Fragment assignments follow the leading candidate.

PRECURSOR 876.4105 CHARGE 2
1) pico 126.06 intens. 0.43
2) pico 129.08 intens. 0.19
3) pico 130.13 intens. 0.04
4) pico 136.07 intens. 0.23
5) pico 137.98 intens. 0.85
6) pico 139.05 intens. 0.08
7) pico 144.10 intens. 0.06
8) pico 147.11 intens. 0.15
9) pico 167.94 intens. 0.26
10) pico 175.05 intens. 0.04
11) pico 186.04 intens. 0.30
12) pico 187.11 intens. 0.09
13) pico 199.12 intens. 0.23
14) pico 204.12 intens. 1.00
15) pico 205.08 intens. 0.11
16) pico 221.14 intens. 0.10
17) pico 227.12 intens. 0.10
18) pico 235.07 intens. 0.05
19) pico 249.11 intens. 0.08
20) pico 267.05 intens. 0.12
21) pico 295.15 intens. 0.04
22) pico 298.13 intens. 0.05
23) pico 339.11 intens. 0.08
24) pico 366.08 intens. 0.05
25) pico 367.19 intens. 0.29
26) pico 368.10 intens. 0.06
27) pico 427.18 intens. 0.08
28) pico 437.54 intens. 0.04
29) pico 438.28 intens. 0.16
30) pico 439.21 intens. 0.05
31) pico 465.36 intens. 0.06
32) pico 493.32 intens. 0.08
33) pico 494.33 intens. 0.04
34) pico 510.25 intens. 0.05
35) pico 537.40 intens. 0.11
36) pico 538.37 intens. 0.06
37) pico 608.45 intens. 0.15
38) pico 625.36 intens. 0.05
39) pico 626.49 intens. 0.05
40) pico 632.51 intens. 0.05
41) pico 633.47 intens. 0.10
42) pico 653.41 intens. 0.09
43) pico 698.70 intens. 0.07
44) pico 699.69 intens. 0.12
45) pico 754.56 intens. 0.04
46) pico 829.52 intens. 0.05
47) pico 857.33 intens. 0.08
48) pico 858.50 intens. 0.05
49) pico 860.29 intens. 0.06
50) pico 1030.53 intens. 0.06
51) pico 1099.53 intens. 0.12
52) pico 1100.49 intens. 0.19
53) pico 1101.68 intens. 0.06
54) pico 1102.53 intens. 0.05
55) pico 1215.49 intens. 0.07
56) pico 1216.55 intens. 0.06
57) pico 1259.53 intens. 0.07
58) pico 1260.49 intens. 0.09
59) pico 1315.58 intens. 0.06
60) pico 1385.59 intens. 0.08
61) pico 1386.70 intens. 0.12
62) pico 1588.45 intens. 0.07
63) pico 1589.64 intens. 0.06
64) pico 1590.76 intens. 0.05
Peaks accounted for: 147.11: y1; 204.12: y2; 367.19: y3; 438.28: y4; 537.40: y5; 1099.53: y10; 1259.53: y11; 227.12: b2; 493.32: b4; 653.41: b5; 857.33: b7; 1100.49: b9; 1215.49: b10; 608.45: b10²⁺; 1385.59: b12; 129.08: y1-H2O; 186.04: y2-H2O; 199.12: a2; 465.36: a4; 625.36: a5; 136.07: imm Y; 368.10: y3 13C; 439.21: y4 13C; 858.50: b7 13C; 1101.68: b9 13C; 1216.55: b10 13C
Rank 1: LIEHC(cam)GFQDDVAYGK
Certainty: 0.99
Modified residues: carbamidomethylation on C5
Molecular formula: C77H114N20O25S
Backbone bonds with an ion: 10 of 14
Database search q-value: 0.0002
Measured neutral mass: 1750.806 Da

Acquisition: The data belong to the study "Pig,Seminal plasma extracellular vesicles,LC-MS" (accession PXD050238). Species sampled: Sus scrofa domesticus. The sample was digested using trypsin. MS/MS on Orbitrap Fusion, fragmentation by HCD. MS2 resolution: low (0.5 m/z tolerance).